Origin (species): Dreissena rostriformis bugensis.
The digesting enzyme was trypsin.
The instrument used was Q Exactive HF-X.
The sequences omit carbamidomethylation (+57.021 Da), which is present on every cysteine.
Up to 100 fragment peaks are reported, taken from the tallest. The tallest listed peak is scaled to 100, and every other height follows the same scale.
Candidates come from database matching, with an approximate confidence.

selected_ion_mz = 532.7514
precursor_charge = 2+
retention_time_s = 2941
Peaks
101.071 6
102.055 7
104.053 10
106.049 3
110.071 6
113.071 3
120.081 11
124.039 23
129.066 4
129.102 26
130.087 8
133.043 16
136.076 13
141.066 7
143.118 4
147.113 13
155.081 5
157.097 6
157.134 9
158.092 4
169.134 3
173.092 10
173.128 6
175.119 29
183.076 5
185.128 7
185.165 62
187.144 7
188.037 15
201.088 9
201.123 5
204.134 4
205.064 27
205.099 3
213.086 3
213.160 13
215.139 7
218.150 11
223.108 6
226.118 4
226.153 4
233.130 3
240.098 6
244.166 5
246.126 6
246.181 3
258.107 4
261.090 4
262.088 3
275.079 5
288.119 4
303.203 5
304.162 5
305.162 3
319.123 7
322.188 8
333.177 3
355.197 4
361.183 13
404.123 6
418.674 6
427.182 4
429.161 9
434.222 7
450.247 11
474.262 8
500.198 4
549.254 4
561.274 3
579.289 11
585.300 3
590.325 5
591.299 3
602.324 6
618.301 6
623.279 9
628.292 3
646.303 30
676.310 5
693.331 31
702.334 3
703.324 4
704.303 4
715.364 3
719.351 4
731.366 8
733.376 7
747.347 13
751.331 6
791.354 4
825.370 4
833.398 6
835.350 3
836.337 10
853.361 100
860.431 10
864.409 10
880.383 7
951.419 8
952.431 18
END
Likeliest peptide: GM(ox)ITPDTDAK 99%
Backbone bonds with an ion: 8 of 9; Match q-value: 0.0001; Source protein: ATP synthase alpha subunit C-terminal domain-containing protein (DPMN_112918, A0A9D4KHR7); Position in protein: 52-61; Precursor neutral mass: 1063.488 Da; Order taken from the database: G1-M2
Explained peaks: immonium M (104.053) | y(1)-H2O (129.102) | y(1)-NH3 (130.087) | b(2)-CH4SO (141.066) | y(1) (147.113) | y(2)-NH3 (201.123) | b(2) (205.064) | y(2) (218.150) | y(3) (333.177) | b(4)-CH4SO (355.197) | y(4) (434.222) | y(5) (549.254) | y(6)-H2O (628.292) | y(6) (646.303) | y(7) (747.347) | y(8) (860.431)